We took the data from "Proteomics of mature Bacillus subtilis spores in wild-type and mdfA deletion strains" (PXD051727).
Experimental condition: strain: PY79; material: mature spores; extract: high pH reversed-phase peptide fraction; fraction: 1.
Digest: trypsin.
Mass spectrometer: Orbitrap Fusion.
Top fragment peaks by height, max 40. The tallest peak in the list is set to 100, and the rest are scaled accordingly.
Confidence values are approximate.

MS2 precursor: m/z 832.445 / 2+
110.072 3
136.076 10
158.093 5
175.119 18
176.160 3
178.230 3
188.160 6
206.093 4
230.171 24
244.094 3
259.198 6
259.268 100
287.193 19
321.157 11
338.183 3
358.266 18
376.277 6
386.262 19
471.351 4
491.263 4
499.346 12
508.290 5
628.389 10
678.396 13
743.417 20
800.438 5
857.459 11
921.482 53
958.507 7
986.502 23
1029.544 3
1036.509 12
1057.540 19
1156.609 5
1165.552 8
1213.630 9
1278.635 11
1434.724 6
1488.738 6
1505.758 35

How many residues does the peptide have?
Residue count: 12.

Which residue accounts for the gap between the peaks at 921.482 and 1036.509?
The step is 115.027; aspartate (D) has residue mass 115.027 and matches it.

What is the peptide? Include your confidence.
[TMT6plex]-RLEDGNIEYIGR, probability 90%

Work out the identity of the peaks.
  921.48 y8+
  230.17 whole tag
  175.12 y1+
  1036.51 y9+
  1278.64 y11+
  136.08 immonium Y
  1165.55 y10+
  1156.61 b8+
  158.09 y1-NH3+
  508.29 y4+
  491.26 y4-NH3+

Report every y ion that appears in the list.
y1, y4, y8, y9, y10 and y11.

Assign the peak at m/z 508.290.
m/z 508.290 is due to y4+, that is, the last 4 residues (YIGR), charge 1+.

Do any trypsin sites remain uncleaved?
The missed-cleavage count is 1, with no cut after R1.

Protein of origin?
Plipastatin synthase subunit D (ppsD, P94459), residues 846 to 857.